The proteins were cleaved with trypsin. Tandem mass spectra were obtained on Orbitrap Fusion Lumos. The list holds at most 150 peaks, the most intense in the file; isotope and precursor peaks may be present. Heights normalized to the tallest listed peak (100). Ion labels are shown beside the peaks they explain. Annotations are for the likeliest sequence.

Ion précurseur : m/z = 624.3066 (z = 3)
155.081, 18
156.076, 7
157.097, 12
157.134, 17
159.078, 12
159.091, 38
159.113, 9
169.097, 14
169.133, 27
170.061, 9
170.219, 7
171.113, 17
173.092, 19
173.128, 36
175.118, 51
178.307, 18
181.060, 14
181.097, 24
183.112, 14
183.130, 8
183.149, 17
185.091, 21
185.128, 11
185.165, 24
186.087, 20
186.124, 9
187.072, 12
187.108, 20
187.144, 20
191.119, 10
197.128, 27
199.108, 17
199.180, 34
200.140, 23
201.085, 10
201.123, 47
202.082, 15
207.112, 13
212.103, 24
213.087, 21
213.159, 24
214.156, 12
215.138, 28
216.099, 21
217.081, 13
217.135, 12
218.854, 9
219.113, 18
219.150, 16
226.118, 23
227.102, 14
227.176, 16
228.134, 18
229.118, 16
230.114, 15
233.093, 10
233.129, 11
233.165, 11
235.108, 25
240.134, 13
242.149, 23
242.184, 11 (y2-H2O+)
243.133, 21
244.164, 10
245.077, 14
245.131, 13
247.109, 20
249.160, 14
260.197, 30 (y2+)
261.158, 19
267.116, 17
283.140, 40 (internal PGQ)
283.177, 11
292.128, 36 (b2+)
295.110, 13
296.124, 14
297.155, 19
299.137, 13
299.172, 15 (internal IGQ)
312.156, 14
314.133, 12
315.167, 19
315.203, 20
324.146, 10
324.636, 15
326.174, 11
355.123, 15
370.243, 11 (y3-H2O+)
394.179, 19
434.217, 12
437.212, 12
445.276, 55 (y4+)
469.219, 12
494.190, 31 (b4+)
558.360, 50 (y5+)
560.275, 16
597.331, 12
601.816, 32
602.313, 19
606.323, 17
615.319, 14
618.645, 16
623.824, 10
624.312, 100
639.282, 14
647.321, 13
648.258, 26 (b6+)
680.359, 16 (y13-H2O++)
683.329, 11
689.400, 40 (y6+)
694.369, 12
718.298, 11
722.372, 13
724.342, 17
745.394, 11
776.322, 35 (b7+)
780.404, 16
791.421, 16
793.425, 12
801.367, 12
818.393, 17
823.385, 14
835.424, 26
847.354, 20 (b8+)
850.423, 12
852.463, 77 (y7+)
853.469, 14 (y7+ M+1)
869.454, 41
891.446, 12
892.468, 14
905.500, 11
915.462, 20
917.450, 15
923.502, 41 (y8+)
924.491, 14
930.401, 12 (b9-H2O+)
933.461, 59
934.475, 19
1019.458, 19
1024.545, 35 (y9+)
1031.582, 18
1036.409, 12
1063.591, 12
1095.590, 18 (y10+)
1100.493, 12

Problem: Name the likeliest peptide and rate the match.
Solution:
  YQSDPGQATAYMIGQLK (confidence 99%)

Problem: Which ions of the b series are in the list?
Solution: b2, b4, b6, b7 and b8.

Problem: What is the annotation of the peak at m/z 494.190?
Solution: The ion b4+ gives the peak at m/z 494.190; it corresponds to the first 4 residues (YQSD), charge 1+.